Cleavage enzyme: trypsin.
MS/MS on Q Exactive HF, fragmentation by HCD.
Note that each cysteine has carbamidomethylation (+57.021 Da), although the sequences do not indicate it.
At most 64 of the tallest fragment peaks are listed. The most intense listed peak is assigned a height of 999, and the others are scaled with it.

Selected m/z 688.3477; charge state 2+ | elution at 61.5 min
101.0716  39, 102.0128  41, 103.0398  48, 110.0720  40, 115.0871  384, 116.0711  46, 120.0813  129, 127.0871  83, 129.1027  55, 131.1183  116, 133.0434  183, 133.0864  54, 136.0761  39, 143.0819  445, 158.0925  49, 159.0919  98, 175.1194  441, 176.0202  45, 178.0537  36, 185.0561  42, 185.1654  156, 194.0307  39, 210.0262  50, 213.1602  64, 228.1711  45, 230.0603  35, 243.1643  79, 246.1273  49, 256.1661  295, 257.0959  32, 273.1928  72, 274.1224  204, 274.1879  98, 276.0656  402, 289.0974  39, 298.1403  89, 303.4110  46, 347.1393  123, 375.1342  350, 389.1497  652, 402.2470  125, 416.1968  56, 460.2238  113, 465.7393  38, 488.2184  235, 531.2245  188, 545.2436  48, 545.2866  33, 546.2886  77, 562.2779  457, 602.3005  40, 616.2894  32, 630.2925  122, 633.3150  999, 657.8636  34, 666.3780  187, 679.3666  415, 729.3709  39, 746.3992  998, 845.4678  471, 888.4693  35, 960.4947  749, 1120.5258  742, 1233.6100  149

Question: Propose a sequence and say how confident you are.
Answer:
* (carb)-VICDVLACQVR, probability 90%

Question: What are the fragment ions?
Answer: 175.1194 (y1), 274.1879 (y2), 402.2470 (y3), 562.2779 (y4), 633.3150 (y5), 746.3992 (y6), 845.4678 (y7), 960.4947 (y8), 1120.5258 (y9), 1233.6100 (y10), 143.0819 (b1), 256.1661 (b2), 416.1968 (b3), 531.2245 (b4), 630.2925 (b5), 158.0925 (y1-NH3), 616.2894 (y5-NH3), 729.3709 (y6-NH3), 115.0871 (a1), 228.1711 (a2), 602.3005 (a5), 185.1654 (internal VL-CO), 213.1602 (internal VL), 246.1273 (internal IC-CO), 274.1224 (internal IC), 276.0656 (internal CD), 289.0974 (internal CQ), 375.1342 (internal CDV), 389.1497 (internal ICD), 488.2184 (internal ICDV), 101.0716 (imm Q), 133.0434 (imm C(cam))